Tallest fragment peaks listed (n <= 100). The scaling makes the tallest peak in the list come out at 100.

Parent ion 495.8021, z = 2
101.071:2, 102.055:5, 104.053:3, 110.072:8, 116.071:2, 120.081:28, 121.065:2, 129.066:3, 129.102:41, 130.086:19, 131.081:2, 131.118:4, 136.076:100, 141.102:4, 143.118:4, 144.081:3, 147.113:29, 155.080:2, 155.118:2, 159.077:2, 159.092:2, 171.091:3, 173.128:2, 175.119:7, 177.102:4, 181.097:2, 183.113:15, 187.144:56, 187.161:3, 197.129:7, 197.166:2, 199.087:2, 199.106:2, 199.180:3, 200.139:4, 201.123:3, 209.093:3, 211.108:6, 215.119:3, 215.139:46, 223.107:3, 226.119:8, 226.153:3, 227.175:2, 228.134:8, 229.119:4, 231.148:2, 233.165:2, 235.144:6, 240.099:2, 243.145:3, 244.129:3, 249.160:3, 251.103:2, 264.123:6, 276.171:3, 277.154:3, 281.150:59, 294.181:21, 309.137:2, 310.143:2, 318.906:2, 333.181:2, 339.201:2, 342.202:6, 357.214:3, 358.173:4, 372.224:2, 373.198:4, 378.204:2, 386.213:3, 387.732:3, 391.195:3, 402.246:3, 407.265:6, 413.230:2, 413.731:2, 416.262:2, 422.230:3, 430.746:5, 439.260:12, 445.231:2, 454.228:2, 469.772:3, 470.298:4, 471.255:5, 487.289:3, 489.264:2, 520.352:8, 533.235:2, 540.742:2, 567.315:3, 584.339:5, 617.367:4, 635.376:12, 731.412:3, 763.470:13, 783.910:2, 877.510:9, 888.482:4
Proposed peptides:
* LNKDILFK	almost certain
Molecular formula: C47H79N11O12
Explained intensity: 36%
Backbone bonds with an ion: 7 of 7
Protein: LOW QUALITY PROTEIN: complement C3 (LOC106586139, A0A1S3PMF1)
Residues: 1186-1193
Protein's organism: Salmo salar
Measured neutral mass: 989.590 Da
Identified fragments: 147.11 y1, 294.18 y2, 407.27 y3, 520.35 y4, 635.38 y5, 763.47 y6, 877.51 y7, 439.26 y7++, 228.13 b2, 471.26 b4, 584.34 b5, 129.10 y1-H2O, 130.09 y1-NH3, 276.17 y2-H2O, 277.15 y2-NH3, 617.37 y5-H2O, 430.75 y7-NH3++, 211.11 b2-NH3, 339.20 b3-NH3, 454.23 b4-NH3, 567.32 b5-NH3, 200.14 a2, 487.29 p-NH3++, 342.20 internal DIL, 357.21 internal KDI, 358.17 internal NKD, 470.30 internal KDIL, 120.08 F immonium

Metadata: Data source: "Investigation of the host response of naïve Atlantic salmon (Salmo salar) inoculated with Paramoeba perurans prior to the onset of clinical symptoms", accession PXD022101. Sample from Salmo salar. Sample details: material: blood serum. enzyme=trypsin. Instrument: Q Exactive (fragmentation by HCD).